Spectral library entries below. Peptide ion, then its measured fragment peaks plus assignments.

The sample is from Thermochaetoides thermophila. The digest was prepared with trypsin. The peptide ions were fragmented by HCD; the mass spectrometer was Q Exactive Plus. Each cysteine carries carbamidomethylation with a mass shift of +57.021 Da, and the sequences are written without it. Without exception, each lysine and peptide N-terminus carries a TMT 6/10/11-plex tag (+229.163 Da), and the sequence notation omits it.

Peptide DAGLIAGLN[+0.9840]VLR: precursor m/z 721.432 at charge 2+
	159.091:4%
	173.467:23%
	175.118:27% y1
	230.170:22% cleaved tag
	248.180:17%
	271.176:8% y2-17
	288.203:5% y2
	345.196:18% b1
	376.275:21%
	387.270:100% y3
	410.729:7%
	411.738:5%
	416.233:8% b2
	419.738:6%
	433.296:7%
	456.291:6%
	473.254:10% b3
	485.272:4% y4-17
	502.298:22% y4
	504.333:8%
	539.339:19%
	558.344:10% a4
	586.339:27% b4
	632.392:5%
	638.349:10%
	650.865:5%
	657.615:7%
	657.865:8%
	658.114:8%
	658.367:9%
	671.430:4% a5
	687.899:10%
	699.423:29% b5
	712.429:6% parent-18(2+)
	715.428:5%
	725.418:12%
	737.421:15%
	737.938:4%
	743.441:9% y7
	770.460:19% b6
	820.458:9%
	822.469:9%
	827.482:21% b7
	838.465:23%
	838.807:4%
	856.526:8% y8
	876.486:6%
	876.819:14%
	877.149:8%
	912.571:5% a8
	940.564:16% b8
	951.553:5%
	958.580:6%
	1008.500:6%
	1022.586:5%
	1026.631:9% y10
	1055.592:67% b9
	1097.665:19% y11
	1154.664:9% b10
	1212.703:5%
	1267.738:6% b11
	1283.733:13%
	1284.729:34%
	1287.744:12%
Confidence in the match: very high, 99%